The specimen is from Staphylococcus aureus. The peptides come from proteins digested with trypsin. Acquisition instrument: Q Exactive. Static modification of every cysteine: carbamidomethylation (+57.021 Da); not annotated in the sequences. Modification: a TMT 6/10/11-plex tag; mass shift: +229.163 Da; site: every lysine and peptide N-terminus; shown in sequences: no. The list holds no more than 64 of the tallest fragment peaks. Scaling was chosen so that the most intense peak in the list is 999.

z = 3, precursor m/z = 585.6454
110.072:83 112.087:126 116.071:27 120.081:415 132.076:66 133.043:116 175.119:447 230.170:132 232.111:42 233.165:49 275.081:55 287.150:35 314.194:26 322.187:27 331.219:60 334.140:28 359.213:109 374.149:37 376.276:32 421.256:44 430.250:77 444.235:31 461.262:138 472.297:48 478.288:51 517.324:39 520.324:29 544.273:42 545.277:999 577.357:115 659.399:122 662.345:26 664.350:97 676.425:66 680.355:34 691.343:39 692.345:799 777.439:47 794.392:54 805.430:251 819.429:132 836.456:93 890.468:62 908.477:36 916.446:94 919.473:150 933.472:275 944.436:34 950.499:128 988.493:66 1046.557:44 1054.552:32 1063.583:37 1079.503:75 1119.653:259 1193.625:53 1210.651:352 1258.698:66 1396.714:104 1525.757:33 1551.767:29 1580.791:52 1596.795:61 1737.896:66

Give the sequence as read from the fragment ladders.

The precursor is at m/z 585.6454, its charge is 3+, and its neutral mass is 1753.914 Da.

y ladder (C-terminus first), start = water + proton (19.018):
y1 175.119: +156.101 = R
y2 331.219: +156.100 = R
y3 478.288: +147.069 = F
y4 577.357: +99.069 = V
y5 676.425: +99.068 = V
y6 836.456: +160.031 = C(+57.02)
y7 950.499: +114.043 = N
y8 1063.583: +113.084 = L/I
y9 1210.651: +147.068 = F
y ion 1396.714: +186.063 = a gap (could be W, or A + D, or E + G, in either order)
Gap between the last y ion and the whole peptide (MH+): 358.21 = E with the terminal +229.16

b series, reading in from the N-terminus, initial value a proton (1.007):
b1 359.213: +358.206 = E with the terminal +229.16
b2 430.250: +71.037 = A
b3 545.277: +115.027 = D
b4 692.345: +147.068 = F
b5 805.430: +113.085 = L/I
b6 919.473: +114.043 = N
b7 1079.503: +160.030 = C(+57.02)

This spectrum was matched to EADFINCVVFRR, which has a computed mass of 1753.914 Da. The masses do not tell L from I, so that choice is not read from the ladders.

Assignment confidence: 99%
Interpreted peaks: imm R-NH3 at 112.087; imm F at 120.081; imm C(cam) at 133.043; y1 at 175.119; intact tag at 230.170; int NC at 275.081; y2-NH3 at 314.194; y2 at 331.219; int ADF at 334.140; b1 at 359.213; int NCV at 374.149; b2 at 430.250; y3-NH3 at 461.262; y3 at 478.288; b3 at 545.277; y4 at 577.357; y5-NH3 at 659.399; a4 at 664.350; y5 at 676.425; b4 at 692.345; a5 at 777.439; b5 at 805.430; y6-NH3 at 819.429; y6 at 836.456; b6 at 919.473; y7-NH3 at 933.472; y7 at 950.499; y8-NH3 at 1046.557; y8 at 1063.583; b7 at 1079.503; y9-NH3 at 1193.625; y9 at 1210.651; y11 at 1396.714